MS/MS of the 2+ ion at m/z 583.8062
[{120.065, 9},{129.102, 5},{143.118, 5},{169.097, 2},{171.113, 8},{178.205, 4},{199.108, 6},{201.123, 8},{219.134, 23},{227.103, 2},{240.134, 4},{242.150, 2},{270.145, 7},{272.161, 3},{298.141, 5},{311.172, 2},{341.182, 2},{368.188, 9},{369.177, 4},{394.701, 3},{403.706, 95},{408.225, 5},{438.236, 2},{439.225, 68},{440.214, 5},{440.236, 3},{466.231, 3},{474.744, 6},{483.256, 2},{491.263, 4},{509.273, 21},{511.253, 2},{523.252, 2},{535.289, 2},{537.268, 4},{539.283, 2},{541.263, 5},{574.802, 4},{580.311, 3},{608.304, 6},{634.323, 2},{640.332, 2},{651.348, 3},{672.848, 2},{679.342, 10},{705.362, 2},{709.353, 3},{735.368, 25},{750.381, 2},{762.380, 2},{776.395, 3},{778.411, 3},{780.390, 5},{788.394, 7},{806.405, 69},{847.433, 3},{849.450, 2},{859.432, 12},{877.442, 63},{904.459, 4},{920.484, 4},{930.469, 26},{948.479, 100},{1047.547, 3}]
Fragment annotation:
m/z 948.479: b11
m/z 806.405: b9
m/z 877.442: b10
m/z 930.469: b11-H2O
m/z 735.368: b8
m/z 219.134: y2
m/z 509.273: b6
m/z 859.432: b10-H2O
m/z 120.065: y1
m/z 171.113: a2
m/z 201.123: y2-H2O
m/z 788.394: b9-H2O
m/z 270.145: b3
m/z 199.108: b2
m/z 408.225: int PAPAA
m/z 298.141: int APE
m/z 440.214: int PEAAA
m/z 491.263: b6-H2O
m/z 537.268: int PAAPEA
m/z 369.177: int AAPE
m/z 240.134: int APA
m/z 574.802: p-H2O++
m/z 920.484: a11
m/z 272.161: y3-H2O
m/z 466.231: int PAAPE
m/z 1047.547: b12
m/z 778.411: a9
m/z 640.332: y7-H2O
m/z 539.283: int PEAAAV
m/z 438.236: b5
m/z 849.450: a10
m/z 227.103: int PE
m/z 169.097: int PA
m/z 311.172: int APAA
m/z 242.150: a3
Call: TPAPAAPEAAAVT
Match confidence: 0.95
Error: -0.0 ppm; Share of listed intensity explained: 63%; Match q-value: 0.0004; Protein's organism: Physcomitrium patens; Precursor neutral mass: 1165.598 Da; Residues the ladder does not order: T1-P2, P4-A5, P7-E8

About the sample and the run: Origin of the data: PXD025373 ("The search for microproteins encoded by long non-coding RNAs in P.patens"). The sample was obtained from Physcomitrium patens. Note that the peptides were measured with no protease digestion. The fragmentation method was HCD, and the measurements were made on Q Exactive HF.